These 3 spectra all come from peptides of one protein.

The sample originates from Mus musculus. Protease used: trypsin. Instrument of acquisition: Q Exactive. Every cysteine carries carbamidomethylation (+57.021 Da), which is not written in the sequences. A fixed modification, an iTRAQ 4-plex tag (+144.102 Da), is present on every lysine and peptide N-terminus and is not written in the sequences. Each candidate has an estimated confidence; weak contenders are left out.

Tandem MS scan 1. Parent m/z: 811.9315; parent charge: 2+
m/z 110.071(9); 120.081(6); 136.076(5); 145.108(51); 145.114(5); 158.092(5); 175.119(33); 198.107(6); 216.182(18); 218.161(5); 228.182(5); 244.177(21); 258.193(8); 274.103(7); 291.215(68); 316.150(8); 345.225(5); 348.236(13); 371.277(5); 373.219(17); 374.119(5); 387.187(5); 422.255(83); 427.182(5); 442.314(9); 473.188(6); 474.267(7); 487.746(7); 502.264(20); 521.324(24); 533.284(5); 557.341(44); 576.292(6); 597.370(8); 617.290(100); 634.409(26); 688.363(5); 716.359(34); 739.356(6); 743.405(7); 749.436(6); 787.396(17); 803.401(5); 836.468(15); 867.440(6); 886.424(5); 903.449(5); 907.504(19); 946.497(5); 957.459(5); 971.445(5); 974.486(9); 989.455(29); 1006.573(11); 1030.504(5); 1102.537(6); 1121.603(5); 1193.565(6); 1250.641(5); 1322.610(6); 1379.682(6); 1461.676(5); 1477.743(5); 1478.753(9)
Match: VEEDVASDLVMK
Reliability: secure, 99%
What each peak is: [(291.215, "y1"), (422.255, "y2"), (521.324, "y3"), (634.409, "y4"), (749.436, "y5"), (836.468, "y6"), (907.504, "y7"), (1006.573, "y8"), (1121.603, "y9"), (1250.641, "y10"), (1379.682, "y11"), (244.177, "b1"), (373.219, "b2"), (502.264, "b3"), (617.290, "b4"), (716.359, "b5"), (787.396, "b6"), (989.455, "b8"), (1102.537, "b9"), (971.445, "b8-H2O"), (216.182, "a1"), (345.225, "a2"), (474.267, "a3"), (688.363, "a5"), (274.103, "int(ASD)"), (316.150, "int(SDL)"), (374.119, "int(EED)"), (387.187, "int(ASDL)"), (473.188, "int(EEDV)"), (145.108, "whole tag")]

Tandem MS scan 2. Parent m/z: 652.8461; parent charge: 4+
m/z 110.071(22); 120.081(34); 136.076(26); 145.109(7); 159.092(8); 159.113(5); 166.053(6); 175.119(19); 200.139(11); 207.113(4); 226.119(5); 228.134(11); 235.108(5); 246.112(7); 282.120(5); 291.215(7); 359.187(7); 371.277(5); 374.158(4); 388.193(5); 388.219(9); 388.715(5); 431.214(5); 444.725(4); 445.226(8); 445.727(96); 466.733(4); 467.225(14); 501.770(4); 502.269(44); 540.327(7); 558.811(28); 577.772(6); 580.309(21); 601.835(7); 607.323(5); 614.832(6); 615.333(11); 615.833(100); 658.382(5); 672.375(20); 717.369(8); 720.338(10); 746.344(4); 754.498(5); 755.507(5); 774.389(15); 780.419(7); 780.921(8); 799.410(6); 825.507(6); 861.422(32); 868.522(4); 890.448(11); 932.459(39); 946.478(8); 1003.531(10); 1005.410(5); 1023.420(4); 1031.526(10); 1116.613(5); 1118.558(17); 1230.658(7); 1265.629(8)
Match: QDKDDIINIFSVASGHLYER
Reliability: secure, 99%
What each peak is: [(175.119, "y1"), (467.225, "y3"), (580.309, "y4"), (717.369, "y5"), (359.187, "y5++"), (774.389, "y6"), (861.422, "y7"), (431.214, "y7++"), (932.459, "y8"), (466.733, "y8++"), (1031.526, "y9"), (1118.558, "y10"), (1265.629, "y11"), (388.193, "b2"), (890.448, "b5"), (445.727, "b5++"), (1003.531, "b6"), (502.269, "b6++"), (1116.613, "b7"), (558.811, "b7++"), (1230.658, "b8"), (615.833, "b8++"), (672.375, "b9++"), (607.323, "b8-NH3++"), (780.419, "b11-H2O++"), (200.139, "int(IN-CO)"), (207.113, "int(FS-CO)"), (228.134, "int(IN)"), (235.108, "int(FS)"), (282.120, "int(SGH)"), (110.071, "immonium H"), (120.081, "immonium F"), (136.076, "immonium Y"), (145.109, "whole tag"), (780.921, "b11-H2O++ isotope")]

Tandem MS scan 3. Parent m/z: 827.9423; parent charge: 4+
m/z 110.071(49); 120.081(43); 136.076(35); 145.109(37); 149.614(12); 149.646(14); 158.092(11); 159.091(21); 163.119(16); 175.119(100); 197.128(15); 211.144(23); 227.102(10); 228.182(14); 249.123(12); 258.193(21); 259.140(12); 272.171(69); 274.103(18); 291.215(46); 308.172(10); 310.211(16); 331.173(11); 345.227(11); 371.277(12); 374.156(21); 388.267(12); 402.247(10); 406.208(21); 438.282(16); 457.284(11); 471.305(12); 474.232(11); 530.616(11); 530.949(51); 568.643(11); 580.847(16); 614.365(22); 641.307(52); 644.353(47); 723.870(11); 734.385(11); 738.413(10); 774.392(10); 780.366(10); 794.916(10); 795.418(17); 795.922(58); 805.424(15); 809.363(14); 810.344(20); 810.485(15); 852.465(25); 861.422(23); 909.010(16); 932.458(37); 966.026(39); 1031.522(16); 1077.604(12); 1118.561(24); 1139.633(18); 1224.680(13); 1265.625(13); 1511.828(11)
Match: AEEVKQDKDDIINIFSVASGHLYER
Reliability: secure, 99%
What each peak is: [(175.119, "y1"), (774.392, "y6"), (861.422, "y7"), (932.458, "y8"), (1031.522, "y9"), (1118.561, "y10"), (1265.625, "y11"), (474.232, "b3"), (738.413, "b9++"), (795.922, "b10++"), (530.949, "b10+++"), (852.465, "b11++"), (568.643, "b11+++"), (909.010, "b12++"), (966.026, "b13++"), (644.353, "b13+++"), (1139.633, "b16++"), (1224.680, "b18++"), (158.092, "y1-NH3"), (794.916, "y14-NH3++"), (308.172, "int(GHL)"), (110.071, "immonium H"), (120.081, "immonium F"), (136.076, "immonium Y"), (145.109, "whole tag"), (795.418, "y14-NH3++ isotope")]

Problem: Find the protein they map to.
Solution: UDP-glucose:glycoprotein glucosyltransferase 1 (Uggt1, Q6P5E4).